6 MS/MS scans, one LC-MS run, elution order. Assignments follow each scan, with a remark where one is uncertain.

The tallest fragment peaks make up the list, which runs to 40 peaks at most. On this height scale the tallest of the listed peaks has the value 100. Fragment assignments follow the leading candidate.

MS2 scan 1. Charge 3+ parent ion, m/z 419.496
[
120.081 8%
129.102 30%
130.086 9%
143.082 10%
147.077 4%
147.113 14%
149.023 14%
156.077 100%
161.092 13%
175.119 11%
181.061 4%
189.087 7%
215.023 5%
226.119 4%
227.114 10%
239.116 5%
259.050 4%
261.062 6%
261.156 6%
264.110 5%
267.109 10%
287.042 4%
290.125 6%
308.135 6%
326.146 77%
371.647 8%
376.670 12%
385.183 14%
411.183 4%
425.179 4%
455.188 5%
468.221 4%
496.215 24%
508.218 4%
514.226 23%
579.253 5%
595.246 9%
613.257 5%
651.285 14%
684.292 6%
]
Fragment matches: none made
Assignment: unassigned
Precursor neutral mass: 1255.466 Da

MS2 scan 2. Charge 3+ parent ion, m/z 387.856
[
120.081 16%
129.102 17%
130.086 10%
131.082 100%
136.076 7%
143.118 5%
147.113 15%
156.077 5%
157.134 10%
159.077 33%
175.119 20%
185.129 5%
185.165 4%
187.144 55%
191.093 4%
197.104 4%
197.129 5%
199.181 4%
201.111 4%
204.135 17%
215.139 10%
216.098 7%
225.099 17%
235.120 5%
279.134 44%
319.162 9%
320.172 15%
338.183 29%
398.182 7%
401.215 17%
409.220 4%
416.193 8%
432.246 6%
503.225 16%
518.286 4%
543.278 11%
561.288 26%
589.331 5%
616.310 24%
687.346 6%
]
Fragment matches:
ion	m/z
a2	131.082
b2	159.077
y1-H2O	129.102
imm. F	120.081
y1	147.113
y1-NH3	130.086
y4	518.286
Assignment: GTHNFSEELK - outside chance, 30%
Precursor neutral mass: 1160.546 Da

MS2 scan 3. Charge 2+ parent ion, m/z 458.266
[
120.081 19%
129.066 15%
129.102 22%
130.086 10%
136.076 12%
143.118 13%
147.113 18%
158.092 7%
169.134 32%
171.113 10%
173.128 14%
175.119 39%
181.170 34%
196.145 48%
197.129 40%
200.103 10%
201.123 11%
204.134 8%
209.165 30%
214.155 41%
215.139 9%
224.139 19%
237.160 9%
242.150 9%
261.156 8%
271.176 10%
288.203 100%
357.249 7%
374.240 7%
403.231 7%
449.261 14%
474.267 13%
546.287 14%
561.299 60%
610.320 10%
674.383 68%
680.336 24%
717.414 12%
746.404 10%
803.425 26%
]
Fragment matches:
ion	m/z
y2	288.203
y6	674.383
y5	561.299
a2	214.155
y1	175.119
b2-H2O	224.139
int LS-CO	173.128
precursor-H2O++	449.261
y4	474.267
int LS	201.123
y2-NH3	271.176
b6-H2O	610.320
b2	242.150
y1-NH3	158.092
y3	403.231
Assignment: QILSADLR - secure, 98%
Monoisotopic mass: 914.5185 Da
Intensity explained: 49%
Species: Homo sapiens
Precursor neutral mass: 914.517 Da
Order taken from the database: Q1-I2

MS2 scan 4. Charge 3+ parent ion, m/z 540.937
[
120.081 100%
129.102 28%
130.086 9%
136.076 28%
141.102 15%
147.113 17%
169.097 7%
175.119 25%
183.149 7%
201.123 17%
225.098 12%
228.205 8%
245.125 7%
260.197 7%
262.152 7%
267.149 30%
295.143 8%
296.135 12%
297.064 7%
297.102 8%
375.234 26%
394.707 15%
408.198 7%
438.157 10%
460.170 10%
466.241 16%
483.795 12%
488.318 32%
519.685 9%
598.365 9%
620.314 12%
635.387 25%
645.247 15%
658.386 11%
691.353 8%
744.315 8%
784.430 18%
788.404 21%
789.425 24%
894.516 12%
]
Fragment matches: none made
Assignment: not identified
Precursor neutral mass: 1619.789 Da

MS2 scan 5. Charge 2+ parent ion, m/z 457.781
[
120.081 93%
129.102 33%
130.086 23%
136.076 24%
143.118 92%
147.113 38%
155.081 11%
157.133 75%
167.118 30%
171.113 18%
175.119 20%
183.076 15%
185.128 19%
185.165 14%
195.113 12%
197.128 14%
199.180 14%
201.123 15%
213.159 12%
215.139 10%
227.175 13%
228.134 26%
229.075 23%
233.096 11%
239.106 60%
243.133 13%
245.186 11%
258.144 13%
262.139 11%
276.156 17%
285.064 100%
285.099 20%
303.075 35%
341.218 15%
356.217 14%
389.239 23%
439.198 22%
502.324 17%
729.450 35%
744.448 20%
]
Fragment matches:
ion	m/z
a2	143.118
y1	147.113
y1-H2O	129.102
y1-NH3	130.086
y3	389.239
y6	744.448
b2	171.113
y2	276.156
y4	502.324
int IEI	356.217
y2-H2O	258.144
Assignment: GIEILLEK - favoured, 70%
Precursor neutral mass: 913.547 Da

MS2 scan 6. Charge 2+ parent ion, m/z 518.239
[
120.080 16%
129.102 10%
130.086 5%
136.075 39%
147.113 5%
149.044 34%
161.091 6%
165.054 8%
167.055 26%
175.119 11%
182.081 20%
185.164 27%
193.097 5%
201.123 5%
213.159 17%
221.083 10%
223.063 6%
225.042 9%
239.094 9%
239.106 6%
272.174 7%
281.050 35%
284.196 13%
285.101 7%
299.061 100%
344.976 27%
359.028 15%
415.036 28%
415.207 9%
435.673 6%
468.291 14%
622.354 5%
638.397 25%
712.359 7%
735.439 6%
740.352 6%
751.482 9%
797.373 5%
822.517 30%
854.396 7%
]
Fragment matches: none made
Assignment: unassigned
Precursor neutral mass: 1034.463 Da
Some peaks fit a peptide that may have been co-isolated: VIALGLPVPR (2+, m/z 517.84): y1 175.119, b2 213.159, y2 272.174, b3 284.196, y4 468.291, y6 638.397, y7 751.482, y8 822.517

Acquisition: Organism of origin: Homo sapiens. The study asks how acute myeloid leukemia cells become resistant to venetoclax and gilteritinib, with RAS pathway stimulation as the suspected cause. Kinome profiling by multiplexed kinase inhibitor bead enrichment compared MOLM-14 cells with wild type or G12C-mutant NRAS, either treatment-naive or venetoclax resistant. Conditions of this sample: strain: MOLM-14; material: cells; genotype: NRAS G12C; extract: multiplexed kinase inhibitor bead enrichment. Digested with trypsin. The peptide ions were fragmented by HCD; the mass spectrometer was Q Exactive HF.